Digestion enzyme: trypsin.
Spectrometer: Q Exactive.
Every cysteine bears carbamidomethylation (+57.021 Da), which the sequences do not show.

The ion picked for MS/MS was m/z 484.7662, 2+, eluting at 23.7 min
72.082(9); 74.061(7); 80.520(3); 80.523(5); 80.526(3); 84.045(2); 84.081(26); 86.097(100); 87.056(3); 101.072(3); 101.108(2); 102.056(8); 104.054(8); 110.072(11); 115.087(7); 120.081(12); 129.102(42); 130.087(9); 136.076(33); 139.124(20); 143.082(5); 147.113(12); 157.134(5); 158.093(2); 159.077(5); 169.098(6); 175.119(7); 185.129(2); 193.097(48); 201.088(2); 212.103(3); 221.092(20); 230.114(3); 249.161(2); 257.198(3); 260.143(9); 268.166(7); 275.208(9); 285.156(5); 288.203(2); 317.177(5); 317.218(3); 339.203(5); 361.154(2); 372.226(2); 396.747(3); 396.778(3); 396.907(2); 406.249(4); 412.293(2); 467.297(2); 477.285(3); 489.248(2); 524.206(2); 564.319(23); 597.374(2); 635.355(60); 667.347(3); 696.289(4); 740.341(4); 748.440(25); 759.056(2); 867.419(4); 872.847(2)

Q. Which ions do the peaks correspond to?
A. 84.081 immonium K-NH3; 86.097 immonium L/I; 101.108 immonium K; 104.054 immonium M; 129.102 y1-H2O; 130.087 y1-NH3; 136.076 immonium Y; 147.113 y1; 157.134 int. IA-CO; 159.077 int. AS; 185.129 int. IA; 193.097 a2; 212.103 int. ASA-H2O; 221.092 b2; 230.114 int. ASA; 257.198 y2-H2O; 260.143 int. MK; 275.208 y2; 361.154 int. ASAM; 406.249 y3; 477.285 y4; 564.319 y5; 635.355 y6; 748.440 y7

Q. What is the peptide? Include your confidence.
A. GYIASAMKK (99%)